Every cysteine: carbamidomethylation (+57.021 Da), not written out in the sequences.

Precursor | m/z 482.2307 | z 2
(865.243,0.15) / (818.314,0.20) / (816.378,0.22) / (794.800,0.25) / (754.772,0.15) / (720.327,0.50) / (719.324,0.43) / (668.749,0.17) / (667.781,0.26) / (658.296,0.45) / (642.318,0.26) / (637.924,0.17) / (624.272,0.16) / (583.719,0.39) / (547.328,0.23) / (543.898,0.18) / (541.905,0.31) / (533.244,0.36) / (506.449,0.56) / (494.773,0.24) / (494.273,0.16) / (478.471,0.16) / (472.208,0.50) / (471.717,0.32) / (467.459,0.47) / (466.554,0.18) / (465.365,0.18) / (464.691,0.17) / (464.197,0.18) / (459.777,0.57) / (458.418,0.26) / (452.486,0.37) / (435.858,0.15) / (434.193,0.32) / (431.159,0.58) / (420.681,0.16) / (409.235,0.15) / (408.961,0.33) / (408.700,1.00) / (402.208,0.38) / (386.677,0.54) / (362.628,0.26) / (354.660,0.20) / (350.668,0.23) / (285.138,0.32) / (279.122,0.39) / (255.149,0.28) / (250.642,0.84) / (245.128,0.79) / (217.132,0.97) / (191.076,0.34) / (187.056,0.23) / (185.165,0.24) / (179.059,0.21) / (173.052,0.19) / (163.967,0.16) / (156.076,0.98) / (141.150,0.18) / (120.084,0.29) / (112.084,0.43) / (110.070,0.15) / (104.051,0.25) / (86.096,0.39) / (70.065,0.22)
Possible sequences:
- FPWMFVH (0.99)
Elemental formula: C50H62N10O8S
Theoretical neutral mass: 962.4473 Da
Error: -0.4 ppm
Matched intensity: 30%
Backbone bonds with an ion: 6 of 6
Observed mass: 962.447 Da
Matched peaks:
156.08	y1
255.15	y2
402.21	y3
533.24	y4
719.32	y5
816.38	y6
408.70	y6^2
245.13	b2
217.13	a2
70.07	imm(P)
104.05	imm(M)
110.07	imm(H)
120.08	imm(F)

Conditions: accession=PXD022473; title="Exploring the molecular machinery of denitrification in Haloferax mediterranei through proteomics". Biological source: Haloferax mediterranei ATCC 33500. The proteins underwent trypsin digestion. Fragmentation type: CID.